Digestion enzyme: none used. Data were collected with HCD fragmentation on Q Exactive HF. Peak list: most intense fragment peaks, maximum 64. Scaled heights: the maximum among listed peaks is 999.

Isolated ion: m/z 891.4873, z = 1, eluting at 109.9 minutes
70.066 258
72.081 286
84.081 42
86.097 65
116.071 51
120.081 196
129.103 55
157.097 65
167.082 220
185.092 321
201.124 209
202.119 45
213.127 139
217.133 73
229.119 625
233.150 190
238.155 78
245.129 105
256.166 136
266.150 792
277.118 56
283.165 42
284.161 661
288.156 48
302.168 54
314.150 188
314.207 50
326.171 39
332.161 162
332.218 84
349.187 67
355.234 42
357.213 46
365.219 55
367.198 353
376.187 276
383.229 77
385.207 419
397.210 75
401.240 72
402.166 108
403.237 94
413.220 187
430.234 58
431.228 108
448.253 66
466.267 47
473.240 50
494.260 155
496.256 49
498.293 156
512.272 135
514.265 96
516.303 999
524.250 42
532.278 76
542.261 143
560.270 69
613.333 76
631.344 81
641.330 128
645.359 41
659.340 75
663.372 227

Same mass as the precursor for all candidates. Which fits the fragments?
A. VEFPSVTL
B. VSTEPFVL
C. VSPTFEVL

A
The number of matched b and y ions is 9 for A, 1 for B and 3 for C.

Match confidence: 99%
Explained peaks:
mz,ion
516.303,y5
266.150,internal-PSV-H2O
284.161,internal-PSV
229.119,b2
385.207,internal-PSVT
185.092,internal-PS
72.081,imm(V)
376.187,b3
70.066,imm(P)
663.372,y6
167.082,internal-PS-H2O
201.124,a2
120.081,imm(F)
233.150,y2
314.150,internal-FPS-H2O
332.161,internal-FPS
498.293,y5-H2O
542.261,b5-H2O
641.330,b6-H2O
431.228,internal-FPSV
245.129,internal-FP
332.218,y3
631.344,a6
532.278,a5
659.340,b6
217.133,internal-FP-CO
401.240,y4-H2O
560.270,b5
157.097,internal-PS-CO
86.097,imm(L/I)
277.118,internal-EF
314.207,y3-H2O
473.240,b4
288.156,internal-SVT
645.359,y6-H2O